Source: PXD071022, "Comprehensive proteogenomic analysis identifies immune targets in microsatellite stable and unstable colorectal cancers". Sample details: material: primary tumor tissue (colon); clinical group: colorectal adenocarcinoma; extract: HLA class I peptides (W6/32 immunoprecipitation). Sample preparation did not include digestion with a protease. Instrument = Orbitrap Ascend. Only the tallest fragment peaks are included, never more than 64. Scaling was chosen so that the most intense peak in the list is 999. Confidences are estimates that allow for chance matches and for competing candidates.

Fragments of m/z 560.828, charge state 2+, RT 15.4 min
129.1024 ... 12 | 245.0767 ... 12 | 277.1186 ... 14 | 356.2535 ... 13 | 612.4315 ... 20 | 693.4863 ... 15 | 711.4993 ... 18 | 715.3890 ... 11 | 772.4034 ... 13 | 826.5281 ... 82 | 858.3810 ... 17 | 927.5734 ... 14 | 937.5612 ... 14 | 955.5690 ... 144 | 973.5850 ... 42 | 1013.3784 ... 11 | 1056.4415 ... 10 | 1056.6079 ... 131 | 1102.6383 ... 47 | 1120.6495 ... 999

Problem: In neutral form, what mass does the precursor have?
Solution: First m/z − 1.00728, then × 2: 1119.641 Da.

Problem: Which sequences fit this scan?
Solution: RKKAKVDEF [very strong]

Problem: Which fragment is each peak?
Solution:
277.12  y2-H2O
356.25  b6++
612.43  b5
693.49  b6-H2O
711.50  b6
826.53  b7
927.57  a8
937.56  b8-H2O
955.57  b8
1120.65  prec

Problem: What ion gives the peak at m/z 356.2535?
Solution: The signal at m/z 356.2535 corresponds to b6++, namely the first 6 residues (RKKAKV), charge 2+.

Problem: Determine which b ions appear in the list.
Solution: b5, b6, b7 and b8.

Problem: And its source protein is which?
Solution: Ribosomal protein uL16-like (RPL10L, Q96L21), residues 38 to 46 (other genes whose proteins hold it: 1).